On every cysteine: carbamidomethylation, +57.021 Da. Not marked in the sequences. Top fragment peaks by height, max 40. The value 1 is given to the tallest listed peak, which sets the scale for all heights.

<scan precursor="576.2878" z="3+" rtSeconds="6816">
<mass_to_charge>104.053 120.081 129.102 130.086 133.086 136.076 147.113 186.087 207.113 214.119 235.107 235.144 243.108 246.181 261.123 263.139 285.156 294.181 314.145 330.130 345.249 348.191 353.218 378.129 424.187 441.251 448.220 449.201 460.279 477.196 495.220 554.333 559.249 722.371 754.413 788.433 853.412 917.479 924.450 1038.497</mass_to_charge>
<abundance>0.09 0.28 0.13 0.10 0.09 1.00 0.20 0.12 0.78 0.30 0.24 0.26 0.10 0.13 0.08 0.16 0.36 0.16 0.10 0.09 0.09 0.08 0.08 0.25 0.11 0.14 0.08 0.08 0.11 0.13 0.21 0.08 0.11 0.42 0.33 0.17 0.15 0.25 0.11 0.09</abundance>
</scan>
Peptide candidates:
#1 VYANQLNAMFDDVVK, 0.99
Modified residues: none; Formula: C77H119N19O24S; Calculated monoisotopic mass: 1725.8396 Da; Cleavages seen: 10 of 14; From protein: ATP synthase gamma chain (atpG, A0AAI8QGD5); Organism: Helicobacter cinaedi; Observed mass: 1725.842 Da; Stretches of unproven order: V1-Y2, A3-N4, Q5-L6, F10-D11
Peak assignments: 147.113 = y_1 +K, 246.181 = y_2 +V, 345.249 = y_3 +V, 460.279 = y_4 +D, 722.371 = y_6 +FD, 853.412 = y_7 +M, 924.450 = y_8 +A, 1038.497 = y_9 +N, 263.139 = b_2 +VY, 448.220 = b_4 +AN, 129.102 = y_1-H2O, 130.086 = y_1-NH3, 559.249 = b_5-NH3, 235.144 = a_2, 186.087 = internal AN, 207.113 = internal YA-CO, 235.107 = internal YA, 243.108 = internal NQ, 314.145 = internal ANQ, 330.130 = internal DDV, 378.129 = internal FDD, 477.196 = internal FDDV, 104.053 = immonium M, 120.081 = immonium F, 136.076 = immonium Y

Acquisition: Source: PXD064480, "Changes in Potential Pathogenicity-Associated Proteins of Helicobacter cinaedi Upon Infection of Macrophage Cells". The biological material was derived from Helicobacter cinaedi CCUG 18818 = ATCC BAA-847. Conditions of this sample: strain: ATCC BAA-847. Peptides were produced with trypsin as the protease. Source instrument: Q Exactive HF.